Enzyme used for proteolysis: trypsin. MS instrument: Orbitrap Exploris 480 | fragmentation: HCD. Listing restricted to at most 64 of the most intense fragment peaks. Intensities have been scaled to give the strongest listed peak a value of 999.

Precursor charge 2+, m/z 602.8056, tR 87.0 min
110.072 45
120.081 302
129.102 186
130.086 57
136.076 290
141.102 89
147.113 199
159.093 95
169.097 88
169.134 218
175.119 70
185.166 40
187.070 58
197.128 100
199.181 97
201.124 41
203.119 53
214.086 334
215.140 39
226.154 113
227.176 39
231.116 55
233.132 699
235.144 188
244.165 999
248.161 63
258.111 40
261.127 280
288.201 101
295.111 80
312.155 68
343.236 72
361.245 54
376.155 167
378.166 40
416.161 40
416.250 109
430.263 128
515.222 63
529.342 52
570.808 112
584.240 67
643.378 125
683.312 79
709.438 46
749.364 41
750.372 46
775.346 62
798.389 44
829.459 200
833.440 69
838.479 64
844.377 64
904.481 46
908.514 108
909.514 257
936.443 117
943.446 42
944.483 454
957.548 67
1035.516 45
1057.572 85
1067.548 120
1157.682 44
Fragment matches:
ion	m/z
y1 +K	147.11
y2 +P	244.17
y3 +V	343.24
y4 +S	430.26
y5 +V	529.34
y6 +N	643.38
y7 +W	829.46
y8 +D	944.48
y9 +L	1057.57
b2 +M[Oxidation]L	261.13
b3 +D	376.16
b6 +WNV	775.35
y1-H2O	129.10
y1-NH3	130.09
y2-H2O	226.15
b2-CH4SO	197.13
b3-CH4SO	312.16
b7-H2O	844.38
b8-H2O	943.45
a2	233.13
precursor-CH4SO(2+)	570.81
internal DWNV	515.22
imm. W	159.09
Interpretation: M[Oxidation]LDWNVSVPK
Posterior probability: 99%
Formula: C54H85N13O16S; Theoretical neutral mass: 1203.5958 Da; Matched intensity: 54%; Bonds covered: 9 of 9; Observed mass: 1203.597 Da